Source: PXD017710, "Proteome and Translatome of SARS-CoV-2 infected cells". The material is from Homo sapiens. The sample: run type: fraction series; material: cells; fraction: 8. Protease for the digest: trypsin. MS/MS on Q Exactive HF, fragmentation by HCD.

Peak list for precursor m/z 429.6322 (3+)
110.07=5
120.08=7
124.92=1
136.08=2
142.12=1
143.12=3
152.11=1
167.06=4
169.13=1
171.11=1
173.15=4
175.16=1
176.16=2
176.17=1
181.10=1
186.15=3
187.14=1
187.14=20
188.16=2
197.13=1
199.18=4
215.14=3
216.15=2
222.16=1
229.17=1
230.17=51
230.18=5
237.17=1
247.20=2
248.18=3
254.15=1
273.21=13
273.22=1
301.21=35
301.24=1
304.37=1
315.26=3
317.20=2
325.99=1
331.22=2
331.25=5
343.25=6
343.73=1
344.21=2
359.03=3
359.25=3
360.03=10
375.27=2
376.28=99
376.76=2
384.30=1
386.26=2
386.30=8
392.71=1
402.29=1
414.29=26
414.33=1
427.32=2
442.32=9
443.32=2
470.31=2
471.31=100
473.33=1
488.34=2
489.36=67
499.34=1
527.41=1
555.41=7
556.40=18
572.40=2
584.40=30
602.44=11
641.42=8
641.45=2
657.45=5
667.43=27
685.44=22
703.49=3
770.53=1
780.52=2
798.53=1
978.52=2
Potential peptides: {"(tmt)-ALGITLIK(tmt)": "99%"}
Modified residues: a TMT 6/10/11-plex tag on the N-terminus and a TMT 6/10/11-plex tag on K8
Calculated monoisotopic mass: 1285.8739 Da
Backbone bonds with an ion: 7 of 7
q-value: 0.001
Source protein: Glycerol-3-phosphate dehydrogenase 1-like protein (GPD1L, Q8N335)
Location: 115-122
Measured neutral mass: 1285.875 Da
Assignments: 376.28 (y1), 489.36 (y2), 602.44 (y3), 703.49 (y4), 301.21 (b1), 414.29 (b2), 471.31 (b3), 584.40 (b4), 685.44 (b5), 798.53 (b6), 359.25 (y1-NH3), 667.43 (b5-H2O), 780.52 (b6-H2O), 273.21 (a1), 386.30 (a2), 443.32 (a3), 556.40 (a4), 657.45 (a5), 770.53 (a6), 143.12 (internal-LG-CO), 171.11 (internal-LG), 187.14 (internal-IT-CO), 197.13 (internal-IT-H2O), 215.14 (internal-IT), 230.17 (tag ion)